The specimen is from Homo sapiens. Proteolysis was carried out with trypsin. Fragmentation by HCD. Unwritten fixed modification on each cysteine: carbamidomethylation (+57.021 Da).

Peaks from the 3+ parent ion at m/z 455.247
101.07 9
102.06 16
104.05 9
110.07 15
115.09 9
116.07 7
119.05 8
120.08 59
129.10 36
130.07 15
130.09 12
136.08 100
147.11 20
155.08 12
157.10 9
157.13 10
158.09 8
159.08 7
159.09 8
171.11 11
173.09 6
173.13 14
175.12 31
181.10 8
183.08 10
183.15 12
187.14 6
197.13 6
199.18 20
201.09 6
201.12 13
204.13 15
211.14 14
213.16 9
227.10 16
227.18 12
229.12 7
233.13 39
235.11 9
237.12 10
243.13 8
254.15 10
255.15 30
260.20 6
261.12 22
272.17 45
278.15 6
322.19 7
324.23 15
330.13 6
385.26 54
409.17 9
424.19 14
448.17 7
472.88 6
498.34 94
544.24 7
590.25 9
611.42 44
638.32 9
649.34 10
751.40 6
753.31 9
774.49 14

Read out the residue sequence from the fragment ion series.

Charge 3+ and m/z 455.247 put the neutral mass of the precursor at 1362.719 Da.

y series, C-terminal residue first, counted from water plus a proton (19.018):
y1 175.12: +156.10 = R
y2 272.17: +97.05 = P
y3 385.26: +113.09 = L/I
y4 498.34: +113.08 = L/I
y5 611.42: +113.08 = L/I
y6 774.49: +163.07 = Y
Last y -> MH+ (whole peptide): 589.24 = an open gap

Start at 1.007 (a proton) and follow the b series from the N-terminus:
b2 201.09: +200.08 = a gap that may be A + E (this step gives no order)
b3 330.13: +129.04 = E
b5 590.25: +260.12 = a gap that may be L/I + M(+15.99), or P + Y (this step gives no order)
b6 753.31: +163.06 = Y

These steps get as far as (200.08 Da)E(260.12 Da)YLLLPR, leaving the gaps open. I and L are not distinguished.

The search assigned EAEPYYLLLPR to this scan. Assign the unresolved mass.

EA weighs 200.080, for the gap of 200.08.
PY weighs 260.116, for the gap of 260.12.
The whole peptide comes to 1362.718 Da, against 1362.719 measured.

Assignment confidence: 0.99
Fragment assignments:
136.08: imm Y
498.34: y4+
385.26: y3+
272.17: y2+
611.42: y5+
233.13: internal-PY-CO
175.12: y1+
255.15: y2-NH3+
261.12: internal-PY
199.18: internal-LL-CO
227.10: internal-EP
102.06: a1+
324.23: internal-LLP
774.49: y6+
211.14: internal-LP
424.19: internal-PYY
227.18: internal-LL
183.15: internal-LP-CO
183.08: b2-H2O+
753.31: b6+
590.25: b5+
409.17: b4-H2O+
158.09: y1-NH3+
201.09: b2+
173.09: a2+
330.13: b3+